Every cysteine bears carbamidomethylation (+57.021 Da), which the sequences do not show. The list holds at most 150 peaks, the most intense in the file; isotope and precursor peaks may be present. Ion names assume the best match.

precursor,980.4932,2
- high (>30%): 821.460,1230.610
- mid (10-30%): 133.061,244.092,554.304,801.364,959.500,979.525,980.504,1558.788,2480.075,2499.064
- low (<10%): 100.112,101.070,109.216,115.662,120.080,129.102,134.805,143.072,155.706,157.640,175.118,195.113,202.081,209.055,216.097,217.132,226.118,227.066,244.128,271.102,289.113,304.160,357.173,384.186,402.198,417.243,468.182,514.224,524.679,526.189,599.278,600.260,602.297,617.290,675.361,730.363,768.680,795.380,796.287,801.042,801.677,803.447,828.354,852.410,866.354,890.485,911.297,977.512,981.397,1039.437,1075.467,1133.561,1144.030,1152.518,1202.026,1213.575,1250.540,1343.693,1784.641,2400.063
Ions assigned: 1230.610: y10 | 1558.788: y13 | 1343.693: y11 | 289.113: b3 | 271.102: b3-H2O | 175.118: y1 | 202.081: b2 | 384.186: b4-H2O | 216.097: internal SQ | 675.361: y5 | 600.260: b6-NH3 | 402.198: b4 | 730.363: b7 | 1213.575: y10-NH3 | 1133.561: y9 | 599.278: b6-H2O | 617.290: b6 | 101.070: Imm-Q
Match: SNSISQIPSLEEMQQLR
Estimated confidence: 99%
Mods: none
Molecular formula: C81H138N24O30S
Theoretical neutral mass: 1958.9731 Da
Precursor mass error: -0.7 ppm
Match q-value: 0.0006
Neutral mass: 1958.972 Da
Residues whose order the peaks leave open: S1-N2, S5-Q6, S9-E12, M13-L16

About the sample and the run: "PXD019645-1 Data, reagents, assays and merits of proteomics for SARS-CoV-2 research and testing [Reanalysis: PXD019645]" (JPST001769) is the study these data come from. Protease: trypsin. Instrument for these spectra: Orbitrap Fusion Lumos.